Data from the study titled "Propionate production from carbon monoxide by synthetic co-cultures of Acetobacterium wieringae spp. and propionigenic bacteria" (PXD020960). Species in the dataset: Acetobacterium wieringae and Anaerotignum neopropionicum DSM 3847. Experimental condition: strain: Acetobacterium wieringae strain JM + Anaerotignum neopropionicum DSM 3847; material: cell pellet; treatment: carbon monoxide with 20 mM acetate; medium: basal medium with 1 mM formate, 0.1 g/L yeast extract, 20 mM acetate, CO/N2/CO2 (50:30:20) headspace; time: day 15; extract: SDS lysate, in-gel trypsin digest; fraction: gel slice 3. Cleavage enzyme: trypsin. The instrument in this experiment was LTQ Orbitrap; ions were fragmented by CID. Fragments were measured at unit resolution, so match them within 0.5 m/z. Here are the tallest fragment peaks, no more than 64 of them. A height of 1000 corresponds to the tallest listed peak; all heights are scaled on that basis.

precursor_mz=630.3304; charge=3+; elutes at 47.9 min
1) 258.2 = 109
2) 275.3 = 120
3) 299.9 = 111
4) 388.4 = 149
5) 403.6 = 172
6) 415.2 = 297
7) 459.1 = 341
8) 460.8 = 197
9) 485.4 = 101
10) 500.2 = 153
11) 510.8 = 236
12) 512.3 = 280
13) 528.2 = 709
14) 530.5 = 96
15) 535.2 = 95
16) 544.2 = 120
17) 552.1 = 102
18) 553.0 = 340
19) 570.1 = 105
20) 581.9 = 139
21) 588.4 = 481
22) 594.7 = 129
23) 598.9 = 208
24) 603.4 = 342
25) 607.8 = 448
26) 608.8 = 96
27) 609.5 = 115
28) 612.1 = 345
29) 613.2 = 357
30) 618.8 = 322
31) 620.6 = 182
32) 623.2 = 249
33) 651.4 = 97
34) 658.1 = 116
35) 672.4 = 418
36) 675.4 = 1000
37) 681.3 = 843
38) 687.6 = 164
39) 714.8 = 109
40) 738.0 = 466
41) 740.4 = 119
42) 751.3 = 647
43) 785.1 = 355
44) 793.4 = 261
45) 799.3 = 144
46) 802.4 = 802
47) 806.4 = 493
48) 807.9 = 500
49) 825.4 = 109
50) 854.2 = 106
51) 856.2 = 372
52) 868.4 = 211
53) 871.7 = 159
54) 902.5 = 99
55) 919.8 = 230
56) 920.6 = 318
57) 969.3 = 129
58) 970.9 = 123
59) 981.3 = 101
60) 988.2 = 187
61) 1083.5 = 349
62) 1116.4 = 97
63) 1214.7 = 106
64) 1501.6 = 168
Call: DGIEIVGTALNMSEAIQK
Match probability: 99%
Molecular formula: C80H137N21O29S
Calculated monoisotopic mass: 1887.9612 Da
Mass error: +4.3 ppm
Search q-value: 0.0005
Measured neutral mass: 1887.969 Da
What each peak is: 258.2 a3 or y2-NH3, 275.3 y2, 388.4 y3, 403.6 y7++, 415.2 b4, 459.1 y4, 460.8 y8++, 485.4 b10++, 500.2 a5, 528.2 b5, 553.0 y10++, 588.4 y5, 598.9 b12-H2O++, 603.4 y11++, 607.8 b12++, 651.4 b13++, 675.4 y6, 681.3 y13++, 738.0 y14++, 751.3 b15++, 793.4 y15-H2O++, 802.4 y15++, 806.4 y7, 807.9 b16++, 856.2 b9, 902.5 y8-H2O, 920.6 y8, 969.3 b10, 1083.5 b11, 1214.7 b12, 1501.6 b15